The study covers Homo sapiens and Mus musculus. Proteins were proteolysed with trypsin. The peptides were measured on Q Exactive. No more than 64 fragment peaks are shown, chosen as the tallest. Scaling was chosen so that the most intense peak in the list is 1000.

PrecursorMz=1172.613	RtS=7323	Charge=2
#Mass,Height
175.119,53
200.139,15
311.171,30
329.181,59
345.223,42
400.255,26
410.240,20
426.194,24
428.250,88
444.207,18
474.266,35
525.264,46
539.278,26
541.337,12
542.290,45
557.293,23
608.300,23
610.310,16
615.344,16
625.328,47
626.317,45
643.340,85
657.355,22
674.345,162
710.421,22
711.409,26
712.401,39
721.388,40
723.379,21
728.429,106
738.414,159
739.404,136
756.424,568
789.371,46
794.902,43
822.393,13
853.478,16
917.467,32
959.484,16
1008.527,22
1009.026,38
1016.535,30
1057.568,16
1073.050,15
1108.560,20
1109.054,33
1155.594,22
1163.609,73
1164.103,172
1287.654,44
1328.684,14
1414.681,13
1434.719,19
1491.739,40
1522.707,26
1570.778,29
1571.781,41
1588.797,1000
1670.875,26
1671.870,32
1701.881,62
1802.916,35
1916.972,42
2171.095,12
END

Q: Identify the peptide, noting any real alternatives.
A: KAEVNTIPGFDGVVKDAEEAVR (confidence 99%)

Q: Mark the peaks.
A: 175.119: y1+; 200.139: b2+; 311.171: b3-H2O+; 329.181: b3+; 345.223: y3+; 400.255: a4+; 410.240: b4-H2O+; 428.250: b4+; 444.207: EVNT internal; 474.266: y4+; 525.264: b5-NH3+; 542.290: b5+; 615.344: a6+; 625.328: b6-H2O+; 626.317: b6-NH3+; 643.340: b6+; 674.345: y6+; 728.429: a7+; 738.414: b7-H2O+; 739.404: b7-NH3+; 756.424: b7+; 789.371: y7+; 794.902: y15++; 853.478: b8+; 917.467: y8+; 1008.527: y19++; 1009.026: y19++ isotope; 1016.535: y9+; 1057.568: b10+; 1073.050: y20++; 1108.560: y21++; 1109.054: y21++ isotope; 1155.594: y11-NH3+; 1163.609: precursor-H2O++; 1164.103: precursor-NH3++; 1287.654: y12+; 1328.684: b13+; 1434.719: y13+; 1491.739: y14+; 1570.778: y15-H2O+; 1571.781: y15-NH3+; 1588.797: y15+; 1670.875: b16+; 1671.870: b16+ isotope; 1701.881: y16+; 1802.916: y17+; 1916.972: y18+

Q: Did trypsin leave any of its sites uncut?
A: The count is 2, after K1 and K15.

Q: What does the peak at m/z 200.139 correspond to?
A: What appears at m/z 200.139 is b2+, namely the first 2 residues (KA), charge 1+.

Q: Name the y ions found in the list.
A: y1, y3, y4, y6, y7, y8, y9, y12, y13, y14, y15, y16, y17, y18, y19, y20 and y21.

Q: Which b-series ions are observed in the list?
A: b2, b3, b4, b5, b6, b7, b8, b10, b13 and b16.